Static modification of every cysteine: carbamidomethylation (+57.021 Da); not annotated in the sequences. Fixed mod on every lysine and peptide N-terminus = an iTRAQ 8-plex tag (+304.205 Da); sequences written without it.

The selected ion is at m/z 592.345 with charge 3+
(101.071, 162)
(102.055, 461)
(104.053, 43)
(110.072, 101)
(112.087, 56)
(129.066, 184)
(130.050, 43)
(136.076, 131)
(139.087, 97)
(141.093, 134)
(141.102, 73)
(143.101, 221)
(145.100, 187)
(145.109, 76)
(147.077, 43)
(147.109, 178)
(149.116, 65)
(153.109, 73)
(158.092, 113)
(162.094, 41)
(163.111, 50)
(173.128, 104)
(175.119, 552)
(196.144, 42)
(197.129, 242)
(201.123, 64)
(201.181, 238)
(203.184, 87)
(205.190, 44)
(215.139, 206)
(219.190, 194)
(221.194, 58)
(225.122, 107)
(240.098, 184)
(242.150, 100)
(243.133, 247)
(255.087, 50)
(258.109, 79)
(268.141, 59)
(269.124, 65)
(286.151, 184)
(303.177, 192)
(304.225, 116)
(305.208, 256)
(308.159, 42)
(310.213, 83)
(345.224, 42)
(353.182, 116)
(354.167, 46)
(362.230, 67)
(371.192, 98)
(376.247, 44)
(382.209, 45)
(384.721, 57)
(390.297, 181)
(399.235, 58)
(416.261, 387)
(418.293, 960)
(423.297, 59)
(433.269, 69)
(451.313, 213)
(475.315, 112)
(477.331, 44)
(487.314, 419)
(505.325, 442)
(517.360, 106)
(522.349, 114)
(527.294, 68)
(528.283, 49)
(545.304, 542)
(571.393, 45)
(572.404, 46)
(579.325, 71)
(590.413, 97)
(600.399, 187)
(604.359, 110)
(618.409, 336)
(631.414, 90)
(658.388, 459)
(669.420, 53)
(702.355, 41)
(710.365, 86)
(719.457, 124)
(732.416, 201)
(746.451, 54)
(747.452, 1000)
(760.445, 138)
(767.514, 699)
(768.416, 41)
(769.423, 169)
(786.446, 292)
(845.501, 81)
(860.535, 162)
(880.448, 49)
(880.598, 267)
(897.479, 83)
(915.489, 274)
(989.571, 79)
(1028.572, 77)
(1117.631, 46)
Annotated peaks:
175.119 → y1
303.177 → y2
416.261 → y3
545.304 → y4
658.388 → y5
786.446 → y6
915.489 → y7
1028.572 → y8
418.293 → b1
505.325 → b2
618.409 → b3
747.452 → b4
860.535 → b5
989.571 → b6
1117.631 → b7
158.092 → y1-NH3
286.151 → y2-NH3
399.235 → y3-NH3
527.294 → y4-H2O
528.283 → y4-NH3
769.423 → y6-NH3
384.721 → y6-H2O 2+
897.479 → y7-H2O
487.314 → b2-H2O
600.399 → b3-H2O
390.297 → a1
477.331 → a2
590.413 → a3
719.457 → a4
173.128 → SL-CO internal
201.123 → SL internal
215.139 → LE-CO internal
225.122 → LE-H2O internal
240.098 → EQ-H2O internal
242.150 → QL internal
243.133 → LE internal
258.109 → EQ internal
353.182 → IEQ-H2O internal
371.192 → IEQ internal
101.071 → Imm-Q
102.055 → Imm-E
112.087 → Imm-R-NH3
Suggested sequence: LSLEIEQLELQR (confidence 99%)
Formula: C71[13C]7H135N20[15N]O25
Calculated mass: 1774.0143 Da
Backbone bonds with an ion: 11 of 11
Source protein: C4b-binding protein alpha chain (C4BPA, P04003)
Residues the ladder does not order: none

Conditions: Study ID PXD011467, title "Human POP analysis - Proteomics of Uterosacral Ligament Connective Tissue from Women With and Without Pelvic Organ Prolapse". The sample was taken from Homo sapiens. The study looks for proteins that differ in uterosacral ligament connective tissue between women with pelvic organ prolapse and control women. Tissue from four prolapse patients and four controls was labelled with iTRAQ, and the labelled samples were pooled and analysed together; candidates were checked by western blot. Sample conditions: material: uterosacral ligament connective tissue. Digestion enzyme: trypsin. Note that the instrument was Q Exactive.